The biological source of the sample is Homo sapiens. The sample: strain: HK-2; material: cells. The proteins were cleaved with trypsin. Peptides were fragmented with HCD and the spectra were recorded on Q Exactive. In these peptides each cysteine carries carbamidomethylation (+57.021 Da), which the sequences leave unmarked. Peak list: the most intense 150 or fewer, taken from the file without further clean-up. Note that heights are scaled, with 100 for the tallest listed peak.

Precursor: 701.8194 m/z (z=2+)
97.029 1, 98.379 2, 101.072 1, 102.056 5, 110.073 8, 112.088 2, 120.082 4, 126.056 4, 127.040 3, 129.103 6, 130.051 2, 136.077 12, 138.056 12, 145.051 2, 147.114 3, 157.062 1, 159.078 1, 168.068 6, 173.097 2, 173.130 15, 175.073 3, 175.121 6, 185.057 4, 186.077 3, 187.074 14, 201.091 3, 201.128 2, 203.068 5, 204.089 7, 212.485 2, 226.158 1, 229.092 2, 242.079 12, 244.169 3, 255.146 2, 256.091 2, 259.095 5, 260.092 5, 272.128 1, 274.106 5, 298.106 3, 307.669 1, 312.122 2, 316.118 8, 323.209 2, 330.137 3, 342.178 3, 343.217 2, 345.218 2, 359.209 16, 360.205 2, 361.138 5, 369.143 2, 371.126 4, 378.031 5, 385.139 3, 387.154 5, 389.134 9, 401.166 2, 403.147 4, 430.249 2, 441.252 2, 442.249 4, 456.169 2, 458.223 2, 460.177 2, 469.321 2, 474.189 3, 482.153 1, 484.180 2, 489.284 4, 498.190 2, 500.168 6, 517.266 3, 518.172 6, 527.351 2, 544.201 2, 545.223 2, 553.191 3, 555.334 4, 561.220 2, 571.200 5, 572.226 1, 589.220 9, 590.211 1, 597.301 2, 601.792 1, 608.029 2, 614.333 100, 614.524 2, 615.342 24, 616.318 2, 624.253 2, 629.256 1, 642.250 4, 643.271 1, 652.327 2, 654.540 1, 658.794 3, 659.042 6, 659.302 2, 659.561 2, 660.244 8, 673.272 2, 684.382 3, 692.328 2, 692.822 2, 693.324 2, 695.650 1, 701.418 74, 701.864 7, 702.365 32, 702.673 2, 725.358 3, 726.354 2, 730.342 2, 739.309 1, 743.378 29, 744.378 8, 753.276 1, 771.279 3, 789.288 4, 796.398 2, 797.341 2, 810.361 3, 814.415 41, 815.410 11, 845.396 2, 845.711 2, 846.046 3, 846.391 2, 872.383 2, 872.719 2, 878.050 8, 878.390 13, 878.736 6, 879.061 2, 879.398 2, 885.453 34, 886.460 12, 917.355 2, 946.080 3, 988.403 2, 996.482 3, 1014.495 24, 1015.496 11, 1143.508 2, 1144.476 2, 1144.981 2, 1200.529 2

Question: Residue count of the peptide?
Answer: Residue count: 14.

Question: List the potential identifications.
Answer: DSGEEAAEPSAPSR, probability 99%

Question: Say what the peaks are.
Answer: E immonium = 102.056 | R-17 immonium = 112.088 | internal SA = 159.078 | a2 = 175.073 | y1 = 175.121 | b2-18 = 185.057 | internal GE = 187.074 | internal EA = 201.091 | b2 = 203.068 | b3-18 = 242.079 | internal EE = 259.095 | b3 = 260.092 | internal EAA = 272.128 | internal SGE = 274.106 | internal GEE-18 = 298.106 | internal GEE = 316.118 | y3-17 = 342.178 | y3 = 359.209 | a4 = 361.138 | b4-18 = 371.126 | internal GEEA = 387.154 | b4 = 389.134 | internal SGEE = 403.147 | y4 = 430.249 | b5-18 = 500.168 | y5 = 517.266 | b5 = 518.172 | a6 = 561.220 | b6-18 = 571.200 | b6 = 589.220 | y6-17 = 597.301 | y6 = 614.333 | b7-18 = 642.250 | b7 = 660.244 | y7-18 = 725.358 | y7 = 743.378 | y7+i = 744.378 | b8-18 = 771.279 | b8 = 789.288 | y8-18 = 796.398 | y8 = 814.415 | y9 = 885.453 | y9+i = 886.460 | y10-18 = 996.482 | y10 = 1014.495 | y10+i = 1015.496 | y11 = 1143.508 | y12 = 1200.529

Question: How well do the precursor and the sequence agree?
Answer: The m/z calculates to 701.8077, so the error is +16.7 ppm.

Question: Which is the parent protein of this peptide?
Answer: Nuclear factor NF-kappa-B p100 subunit (NFKB2, Q00653), residues 415 to 428.